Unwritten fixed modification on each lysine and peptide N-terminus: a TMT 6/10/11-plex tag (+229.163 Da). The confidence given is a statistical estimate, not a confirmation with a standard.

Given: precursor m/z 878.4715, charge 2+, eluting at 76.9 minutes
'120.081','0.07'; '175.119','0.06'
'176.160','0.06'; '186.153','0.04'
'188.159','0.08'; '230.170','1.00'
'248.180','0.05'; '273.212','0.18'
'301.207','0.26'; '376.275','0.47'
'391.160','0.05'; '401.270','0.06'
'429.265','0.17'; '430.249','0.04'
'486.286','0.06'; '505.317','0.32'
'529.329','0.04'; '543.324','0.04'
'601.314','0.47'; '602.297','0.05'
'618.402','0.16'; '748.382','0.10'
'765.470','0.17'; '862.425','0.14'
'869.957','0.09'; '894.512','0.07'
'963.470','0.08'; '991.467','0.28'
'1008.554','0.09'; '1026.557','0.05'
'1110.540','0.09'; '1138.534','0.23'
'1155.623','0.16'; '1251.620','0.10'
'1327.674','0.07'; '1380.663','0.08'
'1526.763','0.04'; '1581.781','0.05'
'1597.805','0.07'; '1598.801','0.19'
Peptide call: AQGDFNEFIEK (0.99)
PTMs: only the fixed ones; Molecular formula: C74[13C]8H124N16[15N]2O24; Precursor error: +2.2 ppm; Share of listed intensity explained: 85%; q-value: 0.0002; Neutral mass: 1754.928 Da; Order not fixed by the main ion series: none
Ions assigned:
intact tag	230.170
y1+	376.275
b4+	601.314
y2+	505.317
b7+	991.467
b1+	301.207
b8+	1138.534
a1+	273.212
b2+	429.265
y4+	765.470
y3+	618.402
y7+	1155.623
b6+	862.425
b9+	1251.620
b5+	748.382
prec-NH3++	869.957
a8+	1110.540
y6+	1008.554
b10+	1380.663
a7+	963.470
immonium F	120.081
y9+	1327.674
y5+	894.512
a2+	401.270
b3+	486.286
int FNE	391.160

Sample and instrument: The sample analysed here came from Drosophila melanogaster. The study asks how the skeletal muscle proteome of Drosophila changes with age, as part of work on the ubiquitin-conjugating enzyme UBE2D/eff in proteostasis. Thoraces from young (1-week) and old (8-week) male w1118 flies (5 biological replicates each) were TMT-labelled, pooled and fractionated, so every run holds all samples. Enzyme used for proteolysis: trypsin. Tandem mass spectra were obtained on Orbitrap Fusion by means of HCD fragmentation.